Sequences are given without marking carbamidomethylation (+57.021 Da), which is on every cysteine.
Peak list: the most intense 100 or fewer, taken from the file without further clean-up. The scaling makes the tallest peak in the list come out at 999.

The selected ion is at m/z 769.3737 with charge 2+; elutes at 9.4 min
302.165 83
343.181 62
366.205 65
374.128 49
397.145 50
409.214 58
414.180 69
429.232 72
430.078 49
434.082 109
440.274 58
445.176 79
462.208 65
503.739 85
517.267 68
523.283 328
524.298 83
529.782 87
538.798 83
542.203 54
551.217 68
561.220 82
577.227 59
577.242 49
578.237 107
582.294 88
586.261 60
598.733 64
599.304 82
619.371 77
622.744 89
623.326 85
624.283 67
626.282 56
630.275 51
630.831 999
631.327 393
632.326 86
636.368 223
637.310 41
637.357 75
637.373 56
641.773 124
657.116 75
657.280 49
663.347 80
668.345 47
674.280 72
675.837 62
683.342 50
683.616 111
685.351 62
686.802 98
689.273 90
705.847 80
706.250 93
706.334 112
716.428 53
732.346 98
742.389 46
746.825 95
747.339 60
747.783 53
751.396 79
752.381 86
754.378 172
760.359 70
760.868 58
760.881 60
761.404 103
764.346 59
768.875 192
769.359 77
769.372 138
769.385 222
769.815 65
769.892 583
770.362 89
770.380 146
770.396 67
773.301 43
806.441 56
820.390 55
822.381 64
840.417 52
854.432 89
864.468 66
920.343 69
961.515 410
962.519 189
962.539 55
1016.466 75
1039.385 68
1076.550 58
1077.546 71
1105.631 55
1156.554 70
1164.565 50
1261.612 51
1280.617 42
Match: YNPSDPIDIPNHR
How sure: firm
Chemical formula: C67H100N20O22 | Intensity explained: 35% | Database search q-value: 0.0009 | Taxon: Mus musculus | Observed mass: 1536.733 Da | Specificity: one end was not made by the enzyme | Order taken from the database: Y1-N2, P10-R13
Annotated peaks: 523.283 = y4, 636.368 = y5, 751.396 = y6, 864.468 = y7, 961.515 = y8, 1076.550 = y9, 582.294 = y10(2+), 630.831 = y11(2+), 462.208 = b4, 577.227 = b5, 674.280 = b6, 529.782 = y9-18(2+), 445.176 = b4-17, 760.359 = p-18(2+), 769.372 = p(2+), 631.327 = y11(2+) isotope, 637.373 = y5 isotope, 962.519 = y8 isotope, 1077.546 = y9 isotope

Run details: Sample organism: Mus musculus. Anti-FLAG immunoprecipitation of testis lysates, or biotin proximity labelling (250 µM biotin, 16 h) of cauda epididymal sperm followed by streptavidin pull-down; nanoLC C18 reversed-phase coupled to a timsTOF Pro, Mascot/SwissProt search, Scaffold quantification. Sample conditions: method: nanoLC-MS/MS, timsTOF Pro. Protease used: trypsin.